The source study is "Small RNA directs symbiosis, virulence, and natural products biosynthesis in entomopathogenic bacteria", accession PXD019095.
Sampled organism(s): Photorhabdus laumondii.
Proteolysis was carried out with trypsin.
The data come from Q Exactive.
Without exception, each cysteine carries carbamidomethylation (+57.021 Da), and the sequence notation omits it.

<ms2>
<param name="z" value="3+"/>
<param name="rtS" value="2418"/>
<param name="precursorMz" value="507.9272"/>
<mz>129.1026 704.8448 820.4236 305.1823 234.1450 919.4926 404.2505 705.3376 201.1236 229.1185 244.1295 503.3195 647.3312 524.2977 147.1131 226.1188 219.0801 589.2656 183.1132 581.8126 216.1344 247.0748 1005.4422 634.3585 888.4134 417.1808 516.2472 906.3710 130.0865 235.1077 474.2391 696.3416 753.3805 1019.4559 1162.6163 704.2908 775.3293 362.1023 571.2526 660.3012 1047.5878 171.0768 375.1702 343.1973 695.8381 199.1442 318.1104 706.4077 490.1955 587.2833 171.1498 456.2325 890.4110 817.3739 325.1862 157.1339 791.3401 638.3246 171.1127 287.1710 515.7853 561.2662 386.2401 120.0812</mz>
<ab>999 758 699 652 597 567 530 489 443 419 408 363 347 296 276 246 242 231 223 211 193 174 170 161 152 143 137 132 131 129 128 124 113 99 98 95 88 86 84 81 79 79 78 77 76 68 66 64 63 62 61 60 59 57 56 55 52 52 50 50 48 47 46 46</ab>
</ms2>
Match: IDMDKVDAMVVASK
Est. probability: 99%
Precursor error: +1.3 ppm
Bonds covered: 13 of 13
Protein match: Methionine--tRNA ligase (metG, Q7N6J6)
Location: 534-547
Taxon: Photorhabdus laumondii
Order not shown by the fragments: none
Annotated peaks: 147.11 = y1+; 234.15 = y2+; 305.18 = y3+; 404.25 = y4+; 503.32 = y5+; 634.36 = y6+; 820.42 = y8+; 919.49 = y9+; 1047.59 = y10+; 524.30 = y10++; 1162.62 = y11+; 581.81 = y11++; 647.33 = y12++; 704.84 = y13++; 229.12 = b2+; 817.37 = b7+; 888.41 = b8+; 1019.46 = b9+; 129.10 = y1-H2O+; 130.09 = y1-NH3+; 216.13 = y2-H2O+; 287.17 = y3-H2O+; 386.24 = y4-H2O+; 515.79 = y10-NH3++; 638.32 = y12-H2O++; 695.84 = y13-H2O++; 201.12 = a2+; 171.11 = int VA; 171.15 = int VV-CO; 199.14 = int VV; 219.08 = int DM-CO; 244.13 = int DK; 247.07 = int DM; 318.11 = int DAM; 343.20 = int DKV; 362.10 = int DMD; 375.17 = int MDK; 417.18 = int VDAM; 474.24 = int MDKV; 490.20 = int DMDK; 696.34 = y13-H2O++ iso1; 705.34 = y13++ iso1